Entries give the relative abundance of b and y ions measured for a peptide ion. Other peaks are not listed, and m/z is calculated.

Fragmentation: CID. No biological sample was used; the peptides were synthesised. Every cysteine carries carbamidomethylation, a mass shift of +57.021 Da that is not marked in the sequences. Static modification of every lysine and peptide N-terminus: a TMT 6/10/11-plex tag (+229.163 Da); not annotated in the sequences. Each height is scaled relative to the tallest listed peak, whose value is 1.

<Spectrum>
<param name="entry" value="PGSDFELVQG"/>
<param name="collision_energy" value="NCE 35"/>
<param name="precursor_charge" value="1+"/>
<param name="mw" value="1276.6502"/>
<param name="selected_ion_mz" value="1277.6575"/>
<msms>
  <peak peak_mz="471.2765" ab="0.020" ion="b3"/>
  <peak peak_mz="586.3034" ab="0.350" ion="b4"/>
  <peak peak_mz="733.3718" ab="0.090" ion="b5"/>
  <peak peak_mz="862.4144" ab="0.620" ion="b6"/>
  <peak peak_mz="975.4985" ab="0.880" ion="b7"/>
  <peak peak_mz="1074.5669" ab="1.000" ion="b8"/>
  <peak peak_mz="1202.6255" ab="0.590" ion="b9"/>
</msms>
</Spectrum>

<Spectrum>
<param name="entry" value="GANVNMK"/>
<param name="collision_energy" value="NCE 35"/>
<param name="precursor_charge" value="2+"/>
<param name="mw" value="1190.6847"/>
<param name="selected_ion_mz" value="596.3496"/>
<msms>
  <peak peak_mz="287.1917" ab="0.205" ion="b1"/>
  <peak peak_mz="358.2288" ab="0.315" ion="b2"/>
  <peak peak_mz="376.2757" ab="1.000" ion="y1"/>
  <peak peak_mz="417.7389" ab="0.096" ion="y5++"/>
  <peak peak_mz="453.2574" ab="0.068" ion="y6++"/>
  <peak peak_mz="472.2717" ab="0.411" ion="b3"/>
  <peak peak_mz="507.3162" ab="0.384" ion="y2"/>
  <peak peak_mz="571.3401" ab="0.466" ion="b4"/>
  <peak peak_mz="621.3591" ab="0.466" ion="y3"/>
  <peak peak_mz="685.3831" ab="0.356" ion="b5"/>
  <peak peak_mz="720.4276" ab="0.315" ion="y4"/>
  <peak peak_mz="816.4235" ab="0.479" ion="b6"/>
  <peak peak_mz="834.4705" ab="0.630" ion="y5"/>
  <peak peak_mz="905.5076" ab="0.164" ion="y6"/>
</msms>
</Spectrum>

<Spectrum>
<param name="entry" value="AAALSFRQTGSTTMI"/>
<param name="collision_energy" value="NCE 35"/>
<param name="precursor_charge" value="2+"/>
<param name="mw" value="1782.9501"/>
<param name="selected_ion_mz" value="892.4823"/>
<msms>
  <peak peak_mz="301.2073" ab="0.100" ion="b1"/>
  <peak peak_mz="372.2444" ab="0.130" ion="b2"/>
  <peak peak_mz="443.2816" ab="0.200" ion="b3"/>
  <peak peak_mz="473.7872" ab="0.030" ion="b7++"/>
  <peak peak_mz="537.8165" ab="0.030" ion="b8++"/>
  <peak peak_mz="556.3656" ab="0.180" ion="b4"/>
  <peak peak_mz="571.2872" ab="0.020" ion="y10++"/>
  <peak peak_mz="588.3403" ab="0.040" ion="b9++"/>
  <peak peak_mz="614.8032" ab="0.100" ion="y11++"/>
  <peak peak_mz="616.8511" ab="0.050" ion="b10++"/>
  <peak peak_mz="643.3976" ab="0.120" ion="b5"/>
  <peak peak_mz="660.3671" ab="0.110" ion="b11++"/>
  <peak peak_mz="671.3452" ab="0.040" ion="y12++"/>
  <peak peak_mz="710.8909" ab="0.230" ion="b12++"/>
  <peak peak_mz="742.3823" ab="0.010" ion="y14++"/>
  <peak peak_mz="761.4148" ab="0.940" ion="b13++"/>
  <peak peak_mz="790.4661" ab="0.110" ion="b6"/>
  <peak peak_mz="826.9350" ab="1.000" ion="b14++"/>
  <peak peak_mz="838.3975" ab="0.040" ion="y8"/>
  <peak peak_mz="946.5671" ab="0.060" ion="b7"/>
  <peak peak_mz="994.4986" ab="0.070" ion="y9"/>
  <peak peak_mz="1074.6257" ab="0.050" ion="b8"/>
  <peak peak_mz="1141.5670" ab="0.100" ion="y10"/>
  <peak peak_mz="1175.6735" ab="0.040" ion="b9"/>
  <peak peak_mz="1228.5990" ab="0.230" ion="y11"/>
  <peak peak_mz="1232.6949" ab="0.030" ion="b10"/>
  <peak peak_mz="1319.7269" ab="0.040" ion="b11"/>
  <peak peak_mz="1341.6831" ab="0.120" ion="y12"/>
  <peak peak_mz="1412.7202" ab="0.110" ion="y13"/>
  <peak peak_mz="1420.7745" ab="0.030" ion="b12"/>
  <peak peak_mz="1483.7573" ab="0.160" ion="y14"/>
  <peak peak_mz="1521.8223" ab="0.020" ion="b13"/>
</msms>
</Spectrum>

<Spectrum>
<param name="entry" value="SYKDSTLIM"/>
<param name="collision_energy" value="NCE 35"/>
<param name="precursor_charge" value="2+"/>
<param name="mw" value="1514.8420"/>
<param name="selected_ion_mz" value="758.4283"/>
<msms>
  <peak peak_mz="477.2741" ab="0.520" ion="y4"/>
  <peak peak_mz="520.2949" ab="0.050" ion="b5++"/>
  <peak peak_mz="570.8187" ab="0.320" ion="b6++"/>
  <peak peak_mz="627.3607" ab="1.000" ion="b7++"/>
  <peak peak_mz="683.9028" ab="0.650" ion="b8++"/>
  <peak peak_mz="952.5504" ab="0.020" ion="b4"/>
  <peak peak_mz="1036.5909" ab="0.010" ion="y7"/>
  <peak peak_mz="1140.6301" ab="0.010" ion="b6"/>
  <peak peak_mz="1199.6543" ab="0.020" ion="y8"/>
  <peak peak_mz="1253.7142" ab="0.020" ion="b7"/>
</msms>
</Spectrum>

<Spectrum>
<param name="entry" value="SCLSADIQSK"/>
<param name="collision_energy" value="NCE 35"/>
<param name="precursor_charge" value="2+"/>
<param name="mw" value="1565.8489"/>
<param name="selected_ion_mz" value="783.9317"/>
<msms>
  <peak peak_mz="317.2022" ab="0.050" ion="b1"/>
  <peak peak_mz="376.2757" ab="0.090" ion="y1"/>
  <peak peak_mz="445.7609" ab="0.010" ion="y6++"/>
  <peak peak_mz="463.3078" ab="0.170" ion="y2"/>
  <peak peak_mz="477.2329" ab="0.130" ion="b2"/>
  <peak peak_mz="590.3170" ab="0.170" ion="b3"/>
  <peak peak_mz="591.3663" ab="0.190" ion="y3"/>
  <peak peak_mz="677.3490" ab="0.150" ion="b4"/>
  <peak peak_mz="704.4504" ab="0.850" ion="y4"/>
  <peak peak_mz="748.3861" ab="0.090" ion="b5"/>
  <peak peak_mz="819.4774" ab="0.160" ion="y5"/>
  <peak peak_mz="863.4130" ab="1.000" ion="b6"/>
  <peak peak_mz="890.5145" ab="0.140" ion="y6"/>
  <peak peak_mz="976.4971" ab="0.180" ion="b7"/>
  <peak peak_mz="977.5465" ab="0.300" ion="y7"/>
  <peak peak_mz="1090.6306" ab="0.090" ion="y8"/>
  <peak peak_mz="1104.5557" ab="0.160" ion="b8"/>
  <peak peak_mz="1191.5876" ab="0.060" ion="b9"/>
  <peak peak_mz="1250.6613" ab="0.100" ion="y9"/>
</msms>
</Spectrum>

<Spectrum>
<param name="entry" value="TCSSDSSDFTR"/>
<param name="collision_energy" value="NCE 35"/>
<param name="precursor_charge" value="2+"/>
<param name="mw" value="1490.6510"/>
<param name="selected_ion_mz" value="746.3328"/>
<msms>
  <peak peak_mz="276.1666" ab="0.010" ion="y2"/>
  <peak peak_mz="331.2179" ab="0.050" ion="b1"/>
  <peak peak_mz="423.2350" ab="0.580" ion="y3"/>
  <peak peak_mz="491.2485" ab="0.060" ion="b2"/>
  <peak peak_mz="538.2620" ab="0.030" ion="y4"/>
  <peak peak_mz="578.2806" ab="0.050" ion="b3"/>
  <peak peak_mz="625.2940" ab="0.020" ion="y5"/>
  <peak peak_mz="665.3126" ab="0.050" ion="b4"/>
  <peak peak_mz="712.3260" ab="0.920" ion="y6"/>
  <peak peak_mz="780.3395" ab="1.000" ion="b5"/>
  <peak peak_mz="827.3530" ab="0.030" ion="y7"/>
  <peak peak_mz="867.3716" ab="0.050" ion="b6"/>
  <peak peak_mz="914.3850" ab="0.040" ion="y8"/>
  <peak peak_mz="954.4036" ab="0.050" ion="b7"/>
  <peak peak_mz="1001.4171" ab="0.070" ion="y9"/>
  <peak peak_mz="1069.4305" ab="0.800" ion="b8"/>
  <peak peak_mz="1161.4478" ab="0.110" ion="y10"/>
  <peak peak_mz="1216.4989" ab="0.070" ion="b9"/>
  <peak peak_mz="1317.5466" ab="0.060" ion="b10"/>
</msms>
</Spectrum>

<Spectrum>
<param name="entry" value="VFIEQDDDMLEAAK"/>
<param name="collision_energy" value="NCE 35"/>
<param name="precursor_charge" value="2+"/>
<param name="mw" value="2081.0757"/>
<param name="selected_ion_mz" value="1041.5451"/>
<msms>
  <peak peak_mz="329.2386" ab="0.260" ion="b1"/>
  <peak peak_mz="376.2757" ab="0.320" ion="y1"/>
  <peak peak_mz="447.3128" ab="0.310" ion="y2"/>
  <peak peak_mz="476.3070" ab="0.580" ion="b2"/>
  <peak peak_mz="518.3500" ab="0.570" ion="y3"/>
  <peak peak_mz="561.2891" ab="0.120" ion="y8++"/>
  <peak peak_mz="589.3911" ab="0.400" ion="b3"/>
  <peak peak_mz="647.3926" ab="0.330" ion="y4"/>
  <peak peak_mz="718.4337" ab="0.700" ion="b4"/>
  <peak peak_mz="747.3532" ab="0.010" ion="y11++"/>
  <peak peak_mz="760.4766" ab="0.270" ion="y5"/>
  <peak peak_mz="846.4922" ab="0.240" ion="b5"/>
  <peak peak_mz="891.5171" ab="1.000" ion="y6"/>
  <peak peak_mz="961.5192" ab="0.680" ion="b6"/>
  <peak peak_mz="1006.5441" ab="0.700" ion="y7"/>
  <peak peak_mz="1076.5461" ab="0.640" ion="b7"/>
  <peak peak_mz="1121.5710" ab="0.790" ion="y8"/>
  <peak peak_mz="1191.5731" ab="0.980" ion="b8"/>
  <peak peak_mz="1236.5979" ab="0.380" ion="y9"/>
  <peak peak_mz="1322.6135" ab="0.290" ion="b9"/>
  <peak peak_mz="1364.6565" ab="0.250" ion="y10"/>
  <peak peak_mz="1435.6976" ab="0.290" ion="b10"/>
  <peak peak_mz="1493.6991" ab="0.490" ion="y11"/>
  <peak peak_mz="1564.7402" ab="0.400" ion="b11"/>
  <peak peak_mz="1606.7832" ab="0.250" ion="y12"/>
  <peak peak_mz="1635.7773" ab="0.210" ion="b12"/>
  <peak peak_mz="1706.8145" ab="0.210" ion="b13"/>
  <peak peak_mz="1753.8516" ab="0.450" ion="y13"/>
</msms>
</Spectrum>

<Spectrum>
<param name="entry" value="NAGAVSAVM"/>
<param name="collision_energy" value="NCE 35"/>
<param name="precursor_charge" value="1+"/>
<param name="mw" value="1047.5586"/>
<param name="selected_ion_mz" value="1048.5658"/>
<msms>
  <peak peak_mz="344.2131" ab="0.050" ion="b1"/>
  <peak peak_mz="415.2502" ab="0.050" ion="b2"/>
  <peak peak_mz="472.2717" ab="0.100" ion="b3"/>
  <peak peak_mz="543.3088" ab="0.270" ion="b4"/>
  <peak peak_mz="642.3773" ab="0.390" ion="b5"/>
  <peak peak_mz="729.4092" ab="0.270" ion="b6"/>
  <peak peak_mz="800.4464" ab="0.550" ion="b7"/>
  <peak peak_mz="899.5148" ab="1.000" ion="b8"/>
</msms>
</Spectrum>

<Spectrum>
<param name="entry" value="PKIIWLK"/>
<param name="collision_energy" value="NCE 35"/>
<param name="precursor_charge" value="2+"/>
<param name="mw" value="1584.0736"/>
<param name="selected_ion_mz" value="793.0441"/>
<msms>
  <peak peak_mz="376.2757" ab="0.930" ion="y1"/>
  <peak peak_mz="394.7652" ab="0.010" ion="y4++"/>
  <peak peak_mz="455.8281" ab="0.180" ion="b4++"/>
  <peak peak_mz="489.3598" ab="0.680" ion="y2"/>
  <peak peak_mz="548.8678" ab="0.370" ion="b5++"/>
  <peak peak_mz="605.4099" ab="0.300" ion="b6++"/>
  <peak peak_mz="629.9362" ab="0.050" ion="y6++"/>
  <peak peak_mz="675.4391" ab="1.000" ion="y3"/>
  <peak peak_mz="684.4809" ab="0.620" ion="b2"/>
  <peak peak_mz="788.5232" ab="0.160" ion="y4"/>
  <peak peak_mz="797.5649" ab="0.390" ion="b3"/>
  <peak peak_mz="901.6072" ab="0.310" ion="y5"/>
  <peak peak_mz="910.6490" ab="0.880" ion="b4"/>
  <peak peak_mz="1096.7283" ab="0.570" ion="b5"/>
  <peak peak_mz="1209.8124" ab="0.890" ion="b6"/>
  <peak peak_mz="1258.8651" ab="0.090" ion="y6"/>
</msms>
</Spectrum>